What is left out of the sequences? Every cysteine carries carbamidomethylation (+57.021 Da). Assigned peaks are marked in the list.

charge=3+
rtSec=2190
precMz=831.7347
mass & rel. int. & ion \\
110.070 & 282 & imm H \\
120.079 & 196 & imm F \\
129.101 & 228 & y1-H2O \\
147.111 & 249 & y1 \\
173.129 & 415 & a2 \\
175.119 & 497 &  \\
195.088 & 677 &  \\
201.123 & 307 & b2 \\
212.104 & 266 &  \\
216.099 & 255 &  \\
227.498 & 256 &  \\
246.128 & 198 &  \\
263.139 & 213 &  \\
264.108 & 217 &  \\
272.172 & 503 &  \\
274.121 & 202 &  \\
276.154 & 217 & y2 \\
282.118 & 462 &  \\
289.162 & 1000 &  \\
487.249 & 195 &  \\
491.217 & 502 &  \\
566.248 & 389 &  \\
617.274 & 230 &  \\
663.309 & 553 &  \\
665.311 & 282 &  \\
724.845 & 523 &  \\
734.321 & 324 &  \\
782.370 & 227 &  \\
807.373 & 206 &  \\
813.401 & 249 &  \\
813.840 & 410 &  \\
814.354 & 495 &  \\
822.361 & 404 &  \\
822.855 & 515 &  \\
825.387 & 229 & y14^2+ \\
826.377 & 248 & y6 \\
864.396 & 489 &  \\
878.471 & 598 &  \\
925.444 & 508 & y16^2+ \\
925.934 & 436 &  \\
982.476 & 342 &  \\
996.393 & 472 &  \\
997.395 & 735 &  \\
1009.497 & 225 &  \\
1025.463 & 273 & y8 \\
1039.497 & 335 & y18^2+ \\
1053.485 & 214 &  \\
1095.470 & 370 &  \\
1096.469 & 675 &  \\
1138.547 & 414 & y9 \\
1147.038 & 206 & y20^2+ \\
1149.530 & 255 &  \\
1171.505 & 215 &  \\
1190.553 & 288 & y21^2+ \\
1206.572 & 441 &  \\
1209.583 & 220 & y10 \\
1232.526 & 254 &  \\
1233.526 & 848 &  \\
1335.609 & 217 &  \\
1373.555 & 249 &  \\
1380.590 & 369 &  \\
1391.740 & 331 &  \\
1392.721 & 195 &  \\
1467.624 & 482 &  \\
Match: ISNTDISISDHTALAQFCKDEK
P(correct): 0.99
Modifications: only the fixed ones; Intensity explained: 20%; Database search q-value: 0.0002; Taxon: Bos taurus; Observed mass: 2492.182 Da; Order not fixed by the main ion series: N3-T4, D5-I6, S7-I8, S9-T12, A15-Q16, F17-D20

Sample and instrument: The sample material stems from Bos taurus. Experimental condition: strain: Holstein; material: rumen epithelium. Peptides were produced with trypsin as the protease. The instrument in this experiment was Q Exactive HF; ions were fragmented by HCD.